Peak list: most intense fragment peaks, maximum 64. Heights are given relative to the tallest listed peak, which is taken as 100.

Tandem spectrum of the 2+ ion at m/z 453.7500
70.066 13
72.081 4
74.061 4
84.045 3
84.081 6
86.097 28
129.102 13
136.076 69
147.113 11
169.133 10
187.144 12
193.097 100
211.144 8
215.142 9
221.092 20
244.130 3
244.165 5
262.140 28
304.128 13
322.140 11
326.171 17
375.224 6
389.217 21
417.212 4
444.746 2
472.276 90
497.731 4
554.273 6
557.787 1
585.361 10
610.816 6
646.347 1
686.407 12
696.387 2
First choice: GYTIPIDK, 50% / GYTIPLDK, 50%
The I/L forms fit the peaks equally well.
Identified fragments for the leading candidate:
| m/z | ion |
|---|---|
| 70.066 | imm P |
| 74.061 | imm T |
| 84.081 | imm K-NH3 |
| 86.097 | imm L/I |
| 129.102 | y1-H2O+ |
| 136.076 | imm Y |
| 147.113 | y1+ |
| 193.097 | a2+ |
| 211.144 | int IP |
| 221.092 | b2+ |
| 244.130 | y2-H2O+ |
| 262.140 | y2+ |
| 304.128 | b3-H2O+ |
| 322.140 | b3+ |
| 326.171 | int PID |
| 375.224 | y3+ |
| 417.212 | b4-H2O+ |
| 444.746 | precursor-H2O++ |
| 472.276 | y4+ |
| 585.361 | y5+ |
| 686.407 | y6+ |

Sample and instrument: Sample from Mus musculus. Experimental condition: material: nuclear extract; extract: GFP-trap immunoprecipitate. Proteins were digested with trypsin. Fragmentation by HCD; spectra measured on Q Exactive HF-X.